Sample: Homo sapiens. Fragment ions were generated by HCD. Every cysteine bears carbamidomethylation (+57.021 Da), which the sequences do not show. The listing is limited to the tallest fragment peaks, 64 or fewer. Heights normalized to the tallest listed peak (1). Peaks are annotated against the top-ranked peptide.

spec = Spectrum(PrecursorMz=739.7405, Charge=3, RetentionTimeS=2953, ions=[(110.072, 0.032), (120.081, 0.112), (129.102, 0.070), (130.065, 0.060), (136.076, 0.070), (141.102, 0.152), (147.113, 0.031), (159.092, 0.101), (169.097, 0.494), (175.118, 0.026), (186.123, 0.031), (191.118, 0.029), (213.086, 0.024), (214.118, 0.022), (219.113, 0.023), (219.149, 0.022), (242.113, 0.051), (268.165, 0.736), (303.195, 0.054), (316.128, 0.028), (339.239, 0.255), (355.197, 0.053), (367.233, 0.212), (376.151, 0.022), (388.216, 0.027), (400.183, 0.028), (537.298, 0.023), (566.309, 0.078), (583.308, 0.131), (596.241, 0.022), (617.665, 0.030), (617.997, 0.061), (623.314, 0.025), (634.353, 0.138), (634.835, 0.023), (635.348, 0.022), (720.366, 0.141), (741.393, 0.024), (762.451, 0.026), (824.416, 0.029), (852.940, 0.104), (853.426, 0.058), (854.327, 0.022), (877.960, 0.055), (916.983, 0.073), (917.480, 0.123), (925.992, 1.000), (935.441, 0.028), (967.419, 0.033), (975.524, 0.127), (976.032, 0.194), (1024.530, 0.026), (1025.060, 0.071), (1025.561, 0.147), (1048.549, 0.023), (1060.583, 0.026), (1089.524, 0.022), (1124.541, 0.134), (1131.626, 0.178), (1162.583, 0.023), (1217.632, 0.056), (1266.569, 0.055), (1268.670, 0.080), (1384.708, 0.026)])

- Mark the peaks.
  147.11	y1 +K
537.30	y4 +NYI
634.35	y5 +P
762.45	y6 +K
1131.63	y10
566.31	y10^2
1268.67	y11 +H
634.84	y11^2
925.99	y17^2
975.52	y18^2 +V
1025.06	y19^2 +V
1060.58	y20^2 +A
169.10	b2 +PA
268.17	b3 +V
367.23	b4 +V
129.10	y1-18
916.98	y17-18^2
917.48	y17-17^2
141.10	a2
339.24	a4
242.11	PGS internal
355.20	PGSL internal
583.31	PGSLID internal
110.07	immonium H
136.08	immonium Y
976.03	y18^2 13C
1025.56	y19^2 13C

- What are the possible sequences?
  PAVVPGSLIDHPSGQKPNYIK
Confidence: 99%
Other candidates: none close